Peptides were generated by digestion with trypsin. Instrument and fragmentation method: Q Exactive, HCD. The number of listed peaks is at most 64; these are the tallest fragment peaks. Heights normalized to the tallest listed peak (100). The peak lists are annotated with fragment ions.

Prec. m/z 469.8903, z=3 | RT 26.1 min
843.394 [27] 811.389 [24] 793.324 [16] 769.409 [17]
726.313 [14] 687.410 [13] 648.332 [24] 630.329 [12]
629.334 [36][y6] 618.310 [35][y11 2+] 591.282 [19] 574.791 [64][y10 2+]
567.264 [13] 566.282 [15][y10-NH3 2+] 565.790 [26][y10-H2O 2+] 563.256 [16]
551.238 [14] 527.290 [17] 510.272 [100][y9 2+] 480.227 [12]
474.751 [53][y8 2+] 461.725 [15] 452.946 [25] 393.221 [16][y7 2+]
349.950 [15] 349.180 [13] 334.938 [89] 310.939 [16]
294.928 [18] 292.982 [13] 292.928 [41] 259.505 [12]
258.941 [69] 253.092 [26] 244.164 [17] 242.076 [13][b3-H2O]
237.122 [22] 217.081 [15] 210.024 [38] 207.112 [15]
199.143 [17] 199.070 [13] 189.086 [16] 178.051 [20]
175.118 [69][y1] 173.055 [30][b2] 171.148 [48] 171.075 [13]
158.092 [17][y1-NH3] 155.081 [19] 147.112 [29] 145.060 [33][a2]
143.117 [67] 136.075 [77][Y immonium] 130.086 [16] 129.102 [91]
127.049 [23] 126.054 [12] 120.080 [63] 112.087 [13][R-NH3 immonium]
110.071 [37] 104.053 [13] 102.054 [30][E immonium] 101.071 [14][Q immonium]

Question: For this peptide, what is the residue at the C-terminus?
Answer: That is arginine (R).

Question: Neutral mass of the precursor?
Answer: The expression (m/z − 1.00728) × 3 evaluates to 1406.649 Da.

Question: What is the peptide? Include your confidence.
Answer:
- DGSEAYRPGTAQR - 99%